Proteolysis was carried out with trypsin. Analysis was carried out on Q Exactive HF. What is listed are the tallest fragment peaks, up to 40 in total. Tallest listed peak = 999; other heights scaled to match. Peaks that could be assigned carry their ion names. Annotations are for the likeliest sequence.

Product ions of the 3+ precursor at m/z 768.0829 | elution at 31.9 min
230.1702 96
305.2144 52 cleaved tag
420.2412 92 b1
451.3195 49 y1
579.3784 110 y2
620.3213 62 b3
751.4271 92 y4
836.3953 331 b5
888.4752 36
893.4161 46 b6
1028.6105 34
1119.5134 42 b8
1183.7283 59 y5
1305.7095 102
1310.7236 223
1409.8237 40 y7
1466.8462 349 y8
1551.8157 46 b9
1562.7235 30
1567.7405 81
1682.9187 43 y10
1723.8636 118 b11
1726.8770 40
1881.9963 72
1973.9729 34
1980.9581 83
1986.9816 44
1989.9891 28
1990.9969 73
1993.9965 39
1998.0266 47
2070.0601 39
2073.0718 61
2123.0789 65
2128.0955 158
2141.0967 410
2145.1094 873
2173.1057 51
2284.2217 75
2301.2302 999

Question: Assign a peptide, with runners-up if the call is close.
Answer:
1. (tmtpro)-DAETDGPEK(tmtpro)GDQK(tmtpro) 99%

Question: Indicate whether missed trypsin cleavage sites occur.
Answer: 1: after K9.

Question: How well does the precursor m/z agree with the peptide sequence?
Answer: Calculation gives m/z 768.0829, hence an error of -0.1 ppm.